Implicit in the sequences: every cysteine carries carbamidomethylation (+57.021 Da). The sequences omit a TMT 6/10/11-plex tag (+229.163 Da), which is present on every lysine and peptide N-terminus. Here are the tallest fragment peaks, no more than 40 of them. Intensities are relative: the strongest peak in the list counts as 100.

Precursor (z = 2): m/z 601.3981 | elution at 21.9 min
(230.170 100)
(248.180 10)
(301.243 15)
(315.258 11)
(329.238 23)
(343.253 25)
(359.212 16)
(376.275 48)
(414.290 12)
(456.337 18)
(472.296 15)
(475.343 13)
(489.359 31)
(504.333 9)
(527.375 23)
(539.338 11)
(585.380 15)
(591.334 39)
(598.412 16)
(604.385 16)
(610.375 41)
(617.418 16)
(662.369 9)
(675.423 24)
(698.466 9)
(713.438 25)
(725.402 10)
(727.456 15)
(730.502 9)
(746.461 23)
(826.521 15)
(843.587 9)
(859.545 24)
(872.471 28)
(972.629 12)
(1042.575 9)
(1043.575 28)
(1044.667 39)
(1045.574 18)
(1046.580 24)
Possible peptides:
- LLAAEVK, probability 99%
Mods: only the fixed ones
Chemical formula: C50[13C]8H102N10[15N]2O14
Intensity explained: 43%
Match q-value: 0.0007
Neutral mass: 1200.782 Da
Order not fixed by the main ion series: none
Fragment ions:
230.17  intact tag
315.26  a1+
343.25  b1+
376.28  y1+
456.34  b2+
475.34  y2+
527.38  b3+
598.41  b4+
604.39  y3+
675.42  y4+
727.46  b5+
746.46  y5+
826.52  b6+
859.55  y6+

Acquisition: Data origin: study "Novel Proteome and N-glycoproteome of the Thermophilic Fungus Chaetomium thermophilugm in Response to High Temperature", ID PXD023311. The sample was prepared from Thermochaetoides thermophila. Proteins were proteolysed with trypsin. Fragmentation was carried out by HCD, with Q Exactive Plus as the instrument.